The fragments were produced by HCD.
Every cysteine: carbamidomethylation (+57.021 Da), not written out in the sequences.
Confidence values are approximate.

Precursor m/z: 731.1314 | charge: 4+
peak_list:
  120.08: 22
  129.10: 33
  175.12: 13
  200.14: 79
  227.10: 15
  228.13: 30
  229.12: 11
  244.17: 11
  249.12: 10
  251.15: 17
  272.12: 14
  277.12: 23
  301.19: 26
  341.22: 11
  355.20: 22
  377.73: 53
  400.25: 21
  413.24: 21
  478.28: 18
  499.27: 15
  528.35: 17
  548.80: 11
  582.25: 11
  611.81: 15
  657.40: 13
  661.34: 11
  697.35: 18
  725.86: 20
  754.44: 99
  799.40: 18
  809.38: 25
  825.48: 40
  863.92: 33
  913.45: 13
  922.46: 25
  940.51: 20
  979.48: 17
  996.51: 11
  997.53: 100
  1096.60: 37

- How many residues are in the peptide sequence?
  The peptide has 27 residues.

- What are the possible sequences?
    NILHSEDLGKDVEFEVVGDAPEKVGPK: confident

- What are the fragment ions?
  - Imm-F, 120.08
- y1-18, 129.10
- a2, 200.14
- internal PE, 227.10
- b2, 228.13
- internal DL, 229.12
- y2, 244.17
- internal EF-28, 249.12
- internal LH, 251.15
- internal VGD, 272.12
- internal EF, 277.12
- y3, 301.19
- b3, 341.22
- internal PEK, 355.20
- y7(2+), 377.73
- y4, 400.25
- y8(2+), 413.24
- b4, 478.28
- y10(2+), 499.27
- y5, 528.35
- y11(2+), 548.80
- b11(2+), 611.81
- y6, 657.40
- b12(2+), 661.34
- b13(2+), 725.86
- y7, 754.44
- b14(2+), 799.40
- b7, 809.38
- y8, 825.48
- b15(2+), 863.92
- b16(2+), 913.45
- b8, 922.46
- y9, 940.51
- b9, 979.48
- y10, 997.53
- y11, 1096.60

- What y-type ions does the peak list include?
  y2, y3, y4, y5, y6, y7, y8, y9, y10 and y11.

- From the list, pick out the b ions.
  b2, b3, b4, b7, b8, b9, b11, b12, b13, b14, b15 and b16.

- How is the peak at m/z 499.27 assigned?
  The ion y10(2+) gives the peak at m/z 499.27; it corresponds to the last 10 residues (GDAPEKVGPK), charge 2+.

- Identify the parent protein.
  SUMO-activating enzyme subunit 2 (UBA2, Q9UBT2), residues 531 to 557.